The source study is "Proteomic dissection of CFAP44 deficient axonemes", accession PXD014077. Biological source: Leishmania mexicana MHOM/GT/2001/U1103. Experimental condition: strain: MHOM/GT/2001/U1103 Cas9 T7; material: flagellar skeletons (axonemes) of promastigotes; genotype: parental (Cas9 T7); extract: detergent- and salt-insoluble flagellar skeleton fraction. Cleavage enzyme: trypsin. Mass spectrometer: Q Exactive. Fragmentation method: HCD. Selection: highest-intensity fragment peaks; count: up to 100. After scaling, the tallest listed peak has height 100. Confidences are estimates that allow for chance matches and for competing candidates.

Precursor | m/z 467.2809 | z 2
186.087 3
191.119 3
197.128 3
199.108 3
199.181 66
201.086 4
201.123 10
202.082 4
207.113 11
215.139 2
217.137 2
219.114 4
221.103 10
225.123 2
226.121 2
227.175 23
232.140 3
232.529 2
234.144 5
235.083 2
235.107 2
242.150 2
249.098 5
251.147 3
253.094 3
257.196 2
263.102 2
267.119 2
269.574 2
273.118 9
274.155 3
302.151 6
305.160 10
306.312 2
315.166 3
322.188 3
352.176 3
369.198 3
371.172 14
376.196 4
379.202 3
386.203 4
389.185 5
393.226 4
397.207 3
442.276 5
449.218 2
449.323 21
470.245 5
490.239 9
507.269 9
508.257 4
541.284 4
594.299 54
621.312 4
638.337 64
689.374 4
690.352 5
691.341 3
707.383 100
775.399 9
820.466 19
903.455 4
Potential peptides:
1) LLLSNAFR: high, 99%
Mods: none
Mass error: +3.1 ppm
Matched intensity: 59%
Bonds covered: 6 of 7
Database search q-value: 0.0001
Source protein: NPHP4 Ig-like domain-containing protein (LMXM_25_2000, E9AXT2)
Protein's organism: Leishmania mexicana
Stretches of unproven order: F7-R8
Peak labels: 322.188 -> y2, 393.226 -> y3, 507.269 -> y4, 594.299 -> y5, 707.383 -> y6, 820.466 -> y7, 227.175 -> b2, 305.160 -> y2-NH3, 376.196 -> y3-NH3, 490.239 -> y4-NH3, 689.374 -> y6-H2O, 690.352 -> y6-NH3, 199.181 -> a2, 186.087 -> int. NA, 191.119 -> int. AF-CO, 201.123 -> int. LS, 202.082 -> int. SN, 219.114 -> int. AF, 273.118 -> int. SNA, 315.166 -> int. LSN, 386.203 -> int. LSNA
Likely also present: LPGFSFAELQHPATHGR, 4+, precursor 466.99. Ions: 232.140 -> y2, 369.198 -> y3, 470.245 -> y4, 541.284 -> y5, 638.337 -> y6, 775.399 -> y7, 903.455 -> y8